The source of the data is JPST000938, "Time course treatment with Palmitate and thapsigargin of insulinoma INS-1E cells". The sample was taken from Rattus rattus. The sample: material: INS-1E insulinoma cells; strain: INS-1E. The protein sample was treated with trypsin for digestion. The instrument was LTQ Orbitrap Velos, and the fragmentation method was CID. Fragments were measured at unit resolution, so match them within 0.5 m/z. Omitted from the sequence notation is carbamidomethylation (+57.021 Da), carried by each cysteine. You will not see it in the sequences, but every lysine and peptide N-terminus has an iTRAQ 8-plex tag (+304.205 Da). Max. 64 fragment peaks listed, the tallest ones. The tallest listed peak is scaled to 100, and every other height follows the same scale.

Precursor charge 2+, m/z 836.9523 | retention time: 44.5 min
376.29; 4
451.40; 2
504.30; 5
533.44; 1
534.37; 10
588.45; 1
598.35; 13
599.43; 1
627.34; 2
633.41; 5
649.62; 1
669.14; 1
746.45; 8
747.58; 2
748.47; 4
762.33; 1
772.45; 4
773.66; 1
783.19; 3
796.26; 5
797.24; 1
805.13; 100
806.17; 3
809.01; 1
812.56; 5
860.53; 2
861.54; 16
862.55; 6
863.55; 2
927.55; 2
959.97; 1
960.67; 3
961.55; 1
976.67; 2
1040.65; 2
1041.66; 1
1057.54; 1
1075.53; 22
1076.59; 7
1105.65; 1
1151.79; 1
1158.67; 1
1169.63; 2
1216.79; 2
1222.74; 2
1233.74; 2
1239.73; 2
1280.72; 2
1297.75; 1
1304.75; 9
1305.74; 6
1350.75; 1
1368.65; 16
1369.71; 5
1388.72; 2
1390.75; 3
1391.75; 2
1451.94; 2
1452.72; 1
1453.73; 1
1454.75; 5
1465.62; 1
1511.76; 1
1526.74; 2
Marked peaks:
451.40,y1
598.35,y2
812.56,y4
927.55,y5
1040.65,y6
1169.63,y7
376.29,b1
504.30,b2
633.41,b3
746.45,b4
861.54,b5
960.67,b6
1075.53,b7
1222.74,b8
1280.72,y8-NH3
599.43,y2 isotope
747.58,b4 isotope
862.55,b5 isotope
961.55,b6 isotope
1041.66,y6 isotope
1076.59,b7 isotope
Hits:
- AQELDVDM(+15.99)K - 99%
Modifications: oxidation on M8 | Formula: C57[13C]14H121N17[15N]2O24S | Bond coverage: 8 of 8 | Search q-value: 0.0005